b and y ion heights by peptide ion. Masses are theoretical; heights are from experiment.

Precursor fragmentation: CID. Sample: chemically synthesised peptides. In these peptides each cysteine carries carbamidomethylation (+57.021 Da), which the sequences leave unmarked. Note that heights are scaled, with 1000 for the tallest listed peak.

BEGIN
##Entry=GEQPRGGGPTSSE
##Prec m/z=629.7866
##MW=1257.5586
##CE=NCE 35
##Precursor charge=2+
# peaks
• 187.071:30 b2
• 235.092:80 y2
• 315.130:90 b3
• 322.124:60 y3
• 469.228:40 b10²⁺
• 472.725:40 y10²⁺
• 512.744:150 b11²⁺
• 520.225:100 y5
• 536.755:1000 y11²⁺
• 556.260:300 b12²⁺
• 568.284:80 b5
• 577.246:50 y6
• 601.276:10 y12²⁺
• 682.327:80 b7
• 691.289:60 y8
• 739.348:120 b8
• 847.390:20 y9
• 937.449:250 b10
• 944.443:710 y10
• 1024.481:220 b11
• 1072.502:80 y11
• 1111.513:20 b12
END

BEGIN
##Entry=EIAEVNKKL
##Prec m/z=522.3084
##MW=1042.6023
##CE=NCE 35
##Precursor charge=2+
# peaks
• 243.134:364 b2
• 260.197:182 y2
• 401.245:727 y7²⁺
• 443.214:273 b4
• 456.761:1000 b8²⁺
• 457.787:455 y8²⁺
• 502.335:273 y4
• 542.282:91 b5
• 601.403:545 y5
• 730.446:273 y6
• 784.420:91 b7
• 801.483:1000 y7
END

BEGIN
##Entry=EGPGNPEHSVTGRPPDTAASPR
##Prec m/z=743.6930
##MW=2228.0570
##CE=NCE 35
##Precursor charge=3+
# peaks
• 455.188:20 b5
• 456.233:30 y9²⁺
• 501.278:10 y5
• 534.283:10 y10²⁺
• 562.794:40 y11²⁺
• 602.326:160 y6
• 613.318:100 y12²⁺
• 659.810:20 b13²⁺
• 662.852:80 y13²⁺
• 706.368:210 y14²⁺
• 708.337:30 b14²⁺
• 717.353:20 y7
• 774.898:180 y15²⁺
• 814.405:60 y8
• 818.343:20 b8
• 839.419:30 y16²⁺
• 864.900:10 b17²⁺
• 887.945:1000 y17²⁺
• 911.458:90 y9
• 944.967:40 y18²⁺
• 973.477:20 y19²⁺
END

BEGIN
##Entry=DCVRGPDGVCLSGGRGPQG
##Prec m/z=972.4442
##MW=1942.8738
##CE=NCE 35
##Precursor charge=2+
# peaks
• 514.273:10 y5
• 531.234:30 b4
• 571.295:10 y6
• 588.256:10 b5
• 628.316:20 y7
• 685.309:160 b6
• 715.348:40 y8
• 785.381:20 y16²⁺
• 793.862:80 b15²⁺
• 800.336:760 b7
• 822.372:20 b16²⁺
• 828.432:20 y9
• 834.915:20 y17²⁺
• 857.357:40 b8
• 870.899:10 b17²⁺
• 914.931:820 y18²⁺
• 934.928:60 b18²⁺
• 956.425:20 b9
• 988.463:30 y10
• 1144.553:1000 y12
• 1229.540:20 b11
• 1316.572:10 b12
• 1356.632:30 y14
• 1413.654:80 y15
• 1569.755:10 y16
END

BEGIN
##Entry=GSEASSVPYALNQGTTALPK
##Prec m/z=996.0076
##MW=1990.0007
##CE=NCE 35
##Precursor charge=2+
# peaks
• 357.250:10 y3
• 618.273:50 b7
• 687.404:40 y7
• 736.909:10 y14²⁺
• 815.462:10 y8
• 929.505:60 y9
• 949.426:20 b10
• 1042.589:50 y10
• 1113.626:40 y11
• 1276.690:10 y12
• 1373.742:1000 y13
• 1472.811:30 y14
• 1559.843:20 y15
• 1634.766:20 b17
• 1747.850:70 b18
END

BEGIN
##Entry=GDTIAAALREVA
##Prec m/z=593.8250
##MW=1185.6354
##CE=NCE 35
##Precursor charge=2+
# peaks
• 318.166:10 y3
• 387.187:10 b4
• 435.246:20 b9²⁺
• 458.225:20 b5
• 474.267:50 y4
• 499.767:170 b10²⁺
• 507.801:20 y10²⁺
• 529.262:30 b6
• 549.301:1000 b11²⁺
• 565.314:180 y11²⁺
• 587.351:30 y5
• 658.388:30 y6
• 713.383:40 b8
• 729.425:30 y7
• 800.462:30 y8
• 869.484:70 b9
• 998.527:210 b10
END

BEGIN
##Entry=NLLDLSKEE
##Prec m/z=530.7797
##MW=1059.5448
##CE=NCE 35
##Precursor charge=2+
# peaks
• 228.134:268 b2
• 277.103:72 y2
• 341.218:392 b3
• 360.674:10 y6²⁺
• 392.732:21 b7²⁺
• 405.198:155 y3
• 417.216:165 y7²⁺
• 456.245:217 b4
• 457.253:206 b8²⁺
• 473.758:72 y8²⁺
• 492.230:309 y4
• 569.329:155 b5
• 605.314:258 y5
• 656.361:433 b6
• 720.341:928 y6
• 784.456:175 b7
• 833.425:1000 y7
• 913.499:299 b8
• 946.509:10 y8
END

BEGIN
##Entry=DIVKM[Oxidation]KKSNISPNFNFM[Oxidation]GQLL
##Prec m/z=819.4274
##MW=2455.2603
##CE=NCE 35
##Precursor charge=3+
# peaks
• 245.186:31 y2
• 328.187:15 b3
• 456.282:31 b4
• 473.773:31 b8²⁺
• 530.795:46 b9²⁺
• 577.301:46 y5
• 587.337:200 b10²⁺
• 603.317:31 b5
• 630.853:292 b11²⁺
• 679.379:154 b12²⁺
• 724.370:77 y6
• 731.412:77 b6
• 736.401:215 b13²⁺
• 809.935:385 b14²⁺
• 838.413:46 y7
• 859.507:31 b7
• 863.435:31 y15²⁺
• 866.956:108 b15²⁺
• 927.483:62 y16²⁺
• 940.490:308 b16²⁺
• 946.539:31 b8
• 985.481:46 y8
• 1001.000:92 y17²⁺
• 1014.008:431 b17²⁺
• 1042.519:154 b18²⁺
• 1060.582:15 b9
• 1065.048:77 y18²⁺
• 1099.524:46 y9
• 1106.548:1000 b19²⁺
• 1114.582:77 y19²⁺
• 1163.090:77 b20²⁺
• 1173.666:31 b10
• 1196.577:108 y10
• 1260.698:31 b11
• 1283.609:77 y11
END

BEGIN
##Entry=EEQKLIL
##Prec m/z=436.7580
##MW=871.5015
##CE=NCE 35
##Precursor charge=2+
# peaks
• 132.102:1000 y1
• 245.186:348 y2
• 259.092:130 b2
• 307.715:87 y5²⁺
• 314.669:217 b5²⁺
• 358.270:609 y3
• 371.211:261 b6²⁺
• 372.237:87 y6²⁺
• 486.365:348 y4
• 614.424:174 y5
• 628.330:87 b5
• 741.414:652 b6
END